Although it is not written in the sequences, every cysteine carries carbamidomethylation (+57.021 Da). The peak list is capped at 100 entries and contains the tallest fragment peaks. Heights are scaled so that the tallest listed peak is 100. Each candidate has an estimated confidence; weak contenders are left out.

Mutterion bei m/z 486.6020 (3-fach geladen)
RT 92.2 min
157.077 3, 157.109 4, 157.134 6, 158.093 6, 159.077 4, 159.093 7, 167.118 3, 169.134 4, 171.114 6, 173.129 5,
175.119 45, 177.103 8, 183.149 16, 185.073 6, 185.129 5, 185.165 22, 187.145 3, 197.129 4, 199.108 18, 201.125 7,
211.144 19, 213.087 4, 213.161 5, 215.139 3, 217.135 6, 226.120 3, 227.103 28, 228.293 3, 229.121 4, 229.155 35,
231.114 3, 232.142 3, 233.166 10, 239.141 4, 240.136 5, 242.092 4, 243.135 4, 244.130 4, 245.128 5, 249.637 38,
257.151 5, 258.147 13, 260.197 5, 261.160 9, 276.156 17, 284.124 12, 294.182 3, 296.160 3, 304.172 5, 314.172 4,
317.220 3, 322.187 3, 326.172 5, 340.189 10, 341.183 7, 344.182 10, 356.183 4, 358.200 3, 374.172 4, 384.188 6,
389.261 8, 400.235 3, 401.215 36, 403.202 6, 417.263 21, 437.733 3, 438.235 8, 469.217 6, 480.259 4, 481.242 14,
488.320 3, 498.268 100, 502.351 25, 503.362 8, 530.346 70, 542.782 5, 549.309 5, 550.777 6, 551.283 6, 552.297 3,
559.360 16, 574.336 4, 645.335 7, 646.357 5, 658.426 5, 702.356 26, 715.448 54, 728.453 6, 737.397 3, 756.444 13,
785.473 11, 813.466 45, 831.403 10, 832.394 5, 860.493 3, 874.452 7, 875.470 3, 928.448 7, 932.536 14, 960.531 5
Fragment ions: 175.119 y1, 401.215 y3, 498.268 y4, 249.637 y4++, 645.335 y5, 702.356 y6, 831.403 y7, 928.448 y8, 417.263 b3, 530.346 b4, 756.444 b6, 813.466 b7, 960.531 b8, 157.109 y1-H2O, 158.093 y1-NH3, 384.188 y3-NH3, 480.259 y4-H2O, 481.242 y4-NH3, 314.172 y5-H2O++, 400.235 b3-NH3, 389.261 a3, 502.351 a4, 785.473 a7, 932.536 a8, 183.149 internal-LP-CO, 199.108 internal-PE-CO, 211.144 internal-LP, 217.135 internal-FP-CO, 227.103 internal-PE, 233.166 internal-FL-CO, 245.128 internal-FP, 261.160 internal-FL, 284.124 internal-PEG, 340.189 internal-LPE
ID: RFLLPEGFPPER
How sure: confident
Modified residues: none; Formula: C69H104N18O17; Theoretical neutral mass: 1456.7827 Da; Mass error: +1.0 ppm; Bond coverage: 8 of 11; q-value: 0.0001; Observed mass: 1456.784 Da; Order taken from the database: R1-L3, P10-E11

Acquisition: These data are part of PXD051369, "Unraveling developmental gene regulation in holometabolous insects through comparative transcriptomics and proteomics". The biological source of the sample is Bombyx mori. Protein cleavage by trypsin. Peptides were fragmented with HCD and the spectra were recorded on Orbitrap Exploris 480.